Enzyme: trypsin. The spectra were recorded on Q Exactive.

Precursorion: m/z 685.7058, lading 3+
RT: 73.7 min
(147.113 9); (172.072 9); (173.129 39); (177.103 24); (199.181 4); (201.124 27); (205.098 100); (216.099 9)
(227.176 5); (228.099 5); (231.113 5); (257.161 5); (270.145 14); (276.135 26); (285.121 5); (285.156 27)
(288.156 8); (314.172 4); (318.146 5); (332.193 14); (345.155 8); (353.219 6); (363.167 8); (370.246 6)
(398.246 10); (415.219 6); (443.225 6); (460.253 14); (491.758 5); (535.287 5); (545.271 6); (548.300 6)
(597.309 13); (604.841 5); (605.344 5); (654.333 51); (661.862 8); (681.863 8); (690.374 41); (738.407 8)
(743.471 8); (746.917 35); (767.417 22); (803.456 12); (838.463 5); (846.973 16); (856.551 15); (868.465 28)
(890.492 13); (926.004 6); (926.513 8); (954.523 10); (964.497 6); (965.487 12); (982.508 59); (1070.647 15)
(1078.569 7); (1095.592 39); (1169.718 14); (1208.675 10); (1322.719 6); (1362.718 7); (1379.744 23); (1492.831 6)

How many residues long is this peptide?
Peptide length = 20 residues.

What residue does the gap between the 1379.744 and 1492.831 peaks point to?
Observed 113.087, residue mass 113.084, matched to leucine or isoleucine (L/I).

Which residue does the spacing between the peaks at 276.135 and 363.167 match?
Observed difference: 87.032. Matching residue: serine (S). Residue mass: 87.032.

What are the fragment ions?
147.113: y1 +K; 332.193: y3 +GQ; 460.253: y4 +Q; 597.309: y5 +H; 654.333: y6 +G; 767.417: y7 +L; 868.465: y8 +T; 982.508: y9 +N; 491.758: y9²⁺; 1095.592: y10 +L; 548.300: y10²⁺; 1208.675: y11 +L; 604.841: y11²⁺; 1322.719: y12 +N; 661.862: y12²⁺; 1379.744: y13 +G; 690.374: y13²⁺; 1492.831: y14 +L; 746.917: y14²⁺; 803.456: y15²⁺ +L; 846.973: y16²⁺ +S; 890.492: y17²⁺ +S; 926.004: y18²⁺ +A; 954.523: y19²⁺ +G; 205.098: b2 +FG; 276.135: b3 +A; 363.167: b4 +S; 257.161: y2-H2O; 443.225: y4-NH3; 964.497: y9-H2O; 965.487: y9-NH3; 1078.569: y10-NH3; 1362.718: y13-NH3; 681.863: y13-NH3²⁺; 738.407: y14-NH3²⁺; 838.463: y16-NH3²⁺; 345.155: b4-H2O; 545.271: b6-H2O; 177.103: a2; 172.072: int GN; 199.181: int LL-CO; 216.099: int NT; 227.176: int LL; 270.145: int SSL-H2O; 285.156: int LGN; 288.156: int SSL; 398.246: int LLGN; 605.344: y11²⁺ 13C; 926.513: y18²⁺ 13C

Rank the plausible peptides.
{"FGASSLLGNLLNTLGHQGQK": 0.99}
Apparently also in the isolation window: SIVDVIQLEILK, 2+, precursor 685.42. Ions: 201.124: b2; 415.219: b4; 743.471: y6; 856.551: y7; 1070.647: y9; 1169.718: y10